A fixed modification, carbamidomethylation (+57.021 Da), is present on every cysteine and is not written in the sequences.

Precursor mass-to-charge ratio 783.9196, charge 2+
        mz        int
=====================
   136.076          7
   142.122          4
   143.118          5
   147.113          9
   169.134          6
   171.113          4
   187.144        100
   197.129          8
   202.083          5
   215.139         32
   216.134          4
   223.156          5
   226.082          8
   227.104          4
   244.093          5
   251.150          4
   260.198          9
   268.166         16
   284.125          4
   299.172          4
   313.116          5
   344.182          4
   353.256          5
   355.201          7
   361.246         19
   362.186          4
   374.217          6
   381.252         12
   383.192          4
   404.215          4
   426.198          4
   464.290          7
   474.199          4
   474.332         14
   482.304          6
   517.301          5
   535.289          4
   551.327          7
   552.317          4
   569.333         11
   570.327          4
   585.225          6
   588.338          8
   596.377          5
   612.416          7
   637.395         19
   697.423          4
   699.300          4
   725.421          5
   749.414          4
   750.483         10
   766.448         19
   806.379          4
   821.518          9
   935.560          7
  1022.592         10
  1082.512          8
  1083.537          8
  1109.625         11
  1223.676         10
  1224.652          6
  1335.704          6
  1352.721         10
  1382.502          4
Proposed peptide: TLENSSNALYLTLK (99%)
Modified residues: none
Elemental formula: C69H115N17O24
Precursor mass error: -3.5 ppm
Matched intensity: 55%
Bond coverage: 12 of 13
Source protein: Large ribosomal subunit protein uL10m (MRPL11, P36521)
Position in protein: 212-225
Protein's organism: Saccharomyces cerevisiae
Interpreted peaks: 147.113 (y(1)), 260.198 (y(2)), 361.246 (y(3)), 474.332 (y(4)), 637.395 (y(5)), 750.483 (y(6)), 821.518 (y(7)), 935.560 (y(8)), 1022.592 (y(9)), 1109.625 (y(10)), 1223.676 (y(11)), 1352.721 (y(12)), 215.139 (b(2)), 344.182 (b(3)), 197.129 (b(2)-H2O), 187.144 (a(2)), 202.083 (internal NS), 226.082 (internal EN-H2O), 244.093 (internal EN), 299.172 (internal NAL), 136.076 (Imm-Y)

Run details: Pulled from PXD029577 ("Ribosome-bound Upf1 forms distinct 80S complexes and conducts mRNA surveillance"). Derived from Saccharomyces cerevisiae. Sample conditions: method: Orbitrap Fusion Lumos, C-terminal FLAG tag dataset. Cleaved with trypsin.